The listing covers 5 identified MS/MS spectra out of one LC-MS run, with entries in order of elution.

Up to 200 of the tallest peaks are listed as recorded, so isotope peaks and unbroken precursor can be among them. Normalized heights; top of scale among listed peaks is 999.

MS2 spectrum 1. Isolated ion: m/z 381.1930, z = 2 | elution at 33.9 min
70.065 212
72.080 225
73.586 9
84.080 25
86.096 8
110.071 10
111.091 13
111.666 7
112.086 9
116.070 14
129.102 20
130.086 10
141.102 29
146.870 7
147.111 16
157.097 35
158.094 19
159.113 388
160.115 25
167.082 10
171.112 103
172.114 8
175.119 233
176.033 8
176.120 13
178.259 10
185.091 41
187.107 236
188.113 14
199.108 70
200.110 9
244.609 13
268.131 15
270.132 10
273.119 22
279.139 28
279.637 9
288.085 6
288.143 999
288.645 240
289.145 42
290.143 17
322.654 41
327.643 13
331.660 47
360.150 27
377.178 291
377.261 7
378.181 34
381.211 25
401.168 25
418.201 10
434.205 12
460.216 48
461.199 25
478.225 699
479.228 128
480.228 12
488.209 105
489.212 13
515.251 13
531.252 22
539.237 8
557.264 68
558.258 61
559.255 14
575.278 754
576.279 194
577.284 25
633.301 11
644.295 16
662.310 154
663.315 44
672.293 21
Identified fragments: 175.119 -> y1 +R; 290.143 -> y2 +D; 377.178 -> y3 +S; 478.225 -> y4 +T; 575.278 -> y5 +P; 288.143 -> y5 2+; 662.310 -> y6 +S; 331.660 -> y6 2+; 187.107 -> b2 +VS; 158.094 -> y1-NH3; 273.119 -> y2-NH3; 360.150 -> y3-NH3; 460.216 -> y4-H2O; 461.199 -> y4-NH3; 557.264 -> y5-H2O; 279.139 -> y5-H2O 2+; 644.295 -> y6-H2O; 322.654 -> y6-H2O 2+; 159.113 -> a2; 157.097 -> int. SP-CO; 167.082 -> int. SP-H2O; 171.112 -> int. PT-CO; 185.091 -> int. SP; 199.108 -> int. PT; 401.168 -> int. PTSD; 70.065 -> Imm-P; 72.080 -> Imm-V; 112.086 -> Imm-R-NH3; 160.115 -> a2 13C; 172.114 -> int. PT-CO 13C; 176.120 -> y1 13C; 200.110 -> int. PT 13C; 288.645 -> y5 2+ 13C; 289.145 -> y5 2+ 13C2; 378.181 -> y3 13C; 479.228 -> y4 13C; 480.228 -> y4 13C2; 576.279 -> y5 13C; 577.284 -> y5 13C2; 663.315 -> y6 13C
Match: VSPTSDR, 0.99
Matched intensity: 90% | Precursor neutral mass: 760.371 Da

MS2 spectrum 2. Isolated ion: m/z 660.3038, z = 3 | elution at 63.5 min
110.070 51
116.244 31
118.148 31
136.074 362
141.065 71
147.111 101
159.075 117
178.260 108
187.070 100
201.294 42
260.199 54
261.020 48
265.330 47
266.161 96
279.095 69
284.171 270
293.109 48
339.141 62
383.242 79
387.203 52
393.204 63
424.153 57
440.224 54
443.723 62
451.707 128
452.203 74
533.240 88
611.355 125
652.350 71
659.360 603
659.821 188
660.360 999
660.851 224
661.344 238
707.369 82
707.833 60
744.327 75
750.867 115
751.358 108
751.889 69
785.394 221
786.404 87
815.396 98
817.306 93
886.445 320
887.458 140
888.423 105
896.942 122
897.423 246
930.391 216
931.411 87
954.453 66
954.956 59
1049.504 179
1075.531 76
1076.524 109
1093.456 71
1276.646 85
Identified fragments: 147.111 -> y1 +K; 284.171 -> y2 +H; 383.242 -> y3 +V; 611.355 -> y5 +EV; 785.394 -> y6 +C[+71.0371]; 393.204 -> y6 2+; 886.445 -> y7 +T; 443.723 -> y7 2+; 1049.504 -> y8 +Y; 1276.646 -> y10 +NL; 750.867 -> y12 2+ +SH; 815.396 -> y13 2+ +E; 187.070 -> b2 +AD; 817.306 -> b7; 930.391 -> b8 +L; 1093.456 -> b9 +Y; 266.161 -> y2-H2O; 888.423 -> y14-NH3 2+; 159.075 -> a2; 279.095 -> int. DY; 339.141 -> int. SHN; 110.070 -> Imm-H; 136.074 -> Imm-Y; 786.404 -> y6 13C
Match: ADYESHNLYTC[+71.0371]EVVHK, 0.90
Precursor neutral mass: 1977.890 Da

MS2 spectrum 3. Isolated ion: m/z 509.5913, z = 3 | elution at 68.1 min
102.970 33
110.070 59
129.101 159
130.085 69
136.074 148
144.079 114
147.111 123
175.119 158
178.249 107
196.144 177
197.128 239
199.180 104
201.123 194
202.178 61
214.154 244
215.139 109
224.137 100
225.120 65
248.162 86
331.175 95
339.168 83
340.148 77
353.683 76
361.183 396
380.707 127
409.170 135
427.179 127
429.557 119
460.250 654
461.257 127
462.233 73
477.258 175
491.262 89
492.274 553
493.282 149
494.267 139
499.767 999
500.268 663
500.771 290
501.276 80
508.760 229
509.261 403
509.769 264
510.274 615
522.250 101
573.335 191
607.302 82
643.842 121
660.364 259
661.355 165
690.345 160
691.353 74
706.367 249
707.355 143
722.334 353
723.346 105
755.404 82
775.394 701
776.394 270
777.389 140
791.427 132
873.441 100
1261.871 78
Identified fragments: 147.111 -> y1 +K; 248.162 -> y2 +T; 492.274 -> y4 +PF; 607.302 -> y5 +D; 722.334 -> y6 +D; 707.355 -> y12 2+; 706.367 -> b6; 353.683 -> b6 2+; 129.101 -> y1-H2O; 130.085 -> y1-NH3; 199.180 -> a2; 427.179 -> int. VDDP; 110.070 -> Imm-H
Match: LIHNNNVDDPFTK, 0.99
Matched intensity: 17% | Precursor neutral mass: 1525.752 Da
Likely interfering peptide: QLDSIVGER (2+, m/z 508.77): 175.119 -> y1; 361.183 -> y3; 460.250 -> y4; 573.335 -> y5; 660.364 -> y6; 775.394 -> y7

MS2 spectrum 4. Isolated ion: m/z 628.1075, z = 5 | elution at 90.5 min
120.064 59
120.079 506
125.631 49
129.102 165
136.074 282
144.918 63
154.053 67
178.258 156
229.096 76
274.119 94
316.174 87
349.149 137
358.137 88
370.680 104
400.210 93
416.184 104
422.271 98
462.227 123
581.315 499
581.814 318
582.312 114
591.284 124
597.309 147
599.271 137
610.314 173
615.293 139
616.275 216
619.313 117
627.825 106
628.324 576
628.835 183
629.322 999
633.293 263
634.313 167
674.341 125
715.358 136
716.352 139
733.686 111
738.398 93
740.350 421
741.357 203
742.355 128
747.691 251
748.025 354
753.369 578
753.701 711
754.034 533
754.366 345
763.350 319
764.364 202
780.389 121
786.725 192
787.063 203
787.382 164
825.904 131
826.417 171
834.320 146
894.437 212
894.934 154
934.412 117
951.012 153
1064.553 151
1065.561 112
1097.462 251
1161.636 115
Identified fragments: 740.350 -> y6; 370.680 -> y6 2+; 1064.553 -> y9 +PVK; 1161.636 -> y10 +P; 581.315 -> y10 2+; 825.904 -> y13 2+ +YYY; 894.437 -> y14 2+ +H; 634.313 -> y15 3+ +I; 715.358 -> y17 3+ +NE; 753.369 -> y18 3+ +N; 349.149 -> b3 +QGY; 462.227 -> b4 +L; 633.293 -> b6 +GN; 129.102 -> y1-H2O; 615.293 -> b6-H2O; 616.275 -> b6-NH3; 763.350 -> b7-NH3; 358.137 -> int. NNE; 120.079 -> Imm-F; 136.074 -> Imm-Y; 581.814 -> y10 2+ 13C; 582.312 -> y10 2+ 13C2; 741.357 -> y6 13C; 742.355 -> y6 13C2; 753.701 -> y18 3+ 13C; 754.034 -> y18 3+ 13C2; 754.366 -> y18 3+ 13C3; 894.934 -> y14 2+ 13C; 1065.561 -> y9 13C
Match: QGYLGNFVNNEIHYYYPPVKPQGC[+71.0371]HK, 0.90
Precursor neutral mass: 3135.501 Da

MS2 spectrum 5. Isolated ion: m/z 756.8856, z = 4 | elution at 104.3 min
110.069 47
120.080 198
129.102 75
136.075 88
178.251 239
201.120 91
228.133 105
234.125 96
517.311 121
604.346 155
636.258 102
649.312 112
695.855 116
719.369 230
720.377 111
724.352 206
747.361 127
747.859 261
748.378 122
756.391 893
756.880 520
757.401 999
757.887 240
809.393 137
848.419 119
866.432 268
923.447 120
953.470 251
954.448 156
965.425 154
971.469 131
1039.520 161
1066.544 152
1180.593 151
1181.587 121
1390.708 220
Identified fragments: 517.311 -> y5; 604.346 -> y6 +S; 719.369 -> y7 +D; 866.432 -> y8 +F; 953.470 -> y9 +S; 1066.544 -> y10 +L; 1180.593 -> y11 +N; 1390.708 -> y13 +PI; 695.855 -> y13 2+; 228.133 -> b2 +IN; 848.419 -> y8-H2O; 809.393 -> b14-NH3 2+; 971.469 -> b17-NH3 2+; 756.880 -> parent 4+; 110.069 -> Imm-H; 120.080 -> Imm-F; 720.377 -> y7 13C; 1181.587 -> y11 13C
Match: INSNQDIHLDSFHLPINLSFDSAASIR, 0.90
Matched intensity: 43% | Precursor neutral mass: 3023.513 Da

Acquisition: The sample: organism: Saccharomyces cerevisiae. The proteins had been digested by trypsin. Precursor fragmentation: HCD.